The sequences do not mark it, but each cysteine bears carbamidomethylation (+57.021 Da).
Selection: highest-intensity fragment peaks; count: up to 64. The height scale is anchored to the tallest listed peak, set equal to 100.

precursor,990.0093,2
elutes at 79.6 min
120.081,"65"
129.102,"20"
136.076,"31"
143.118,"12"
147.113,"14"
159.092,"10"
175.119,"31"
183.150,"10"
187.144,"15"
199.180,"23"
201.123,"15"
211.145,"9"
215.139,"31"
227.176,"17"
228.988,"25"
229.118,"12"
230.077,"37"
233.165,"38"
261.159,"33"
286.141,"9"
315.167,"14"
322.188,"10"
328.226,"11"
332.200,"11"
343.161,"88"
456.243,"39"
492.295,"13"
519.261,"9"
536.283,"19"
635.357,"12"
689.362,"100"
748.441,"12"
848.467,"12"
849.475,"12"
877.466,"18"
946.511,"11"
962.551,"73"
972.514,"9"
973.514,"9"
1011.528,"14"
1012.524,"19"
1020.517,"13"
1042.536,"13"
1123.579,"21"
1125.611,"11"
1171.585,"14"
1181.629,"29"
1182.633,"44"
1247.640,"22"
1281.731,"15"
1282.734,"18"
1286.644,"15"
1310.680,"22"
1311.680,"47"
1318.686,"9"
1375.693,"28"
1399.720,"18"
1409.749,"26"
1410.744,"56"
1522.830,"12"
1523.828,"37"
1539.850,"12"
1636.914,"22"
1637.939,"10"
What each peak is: 147.11 is y1+ +K, 536.28 is y4+ +NQF, 635.36 is y5+ +V, 748.44 is y6+ +L, 1042.54 is y8+ +MY, 1171.59 is y9+ +E, 1399.72 is y11+ +DL, 261.16 is b2+ +LF, 332.20 is b3+ +A, 129.10 is y1-H2O+, 519.26 is y4-NH3+, 233.17 is a2+, 120.08 is F immonium, 136.08 is Y immonium
Possible sequences:
1. LFATFDLEMYLVNQFK, probability 0.90
Theoretical neutral mass: 1977.9910 Da | Mass error: +6.6 ppm | Share of listed intensity explained: 21% | Backbone bonds with an ion: 9 of 15 | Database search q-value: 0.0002 | Measured neutral mass: 1978.004 Da | Order not fixed by the main ion series: L1-F2, T4-F5, D6-L7, M9-Y10, N13-F15

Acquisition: Cleavage enzyme: trypsin. The peptide ions were fragmented by HCD; the mass spectrometer was Orbitrap Exploris 480.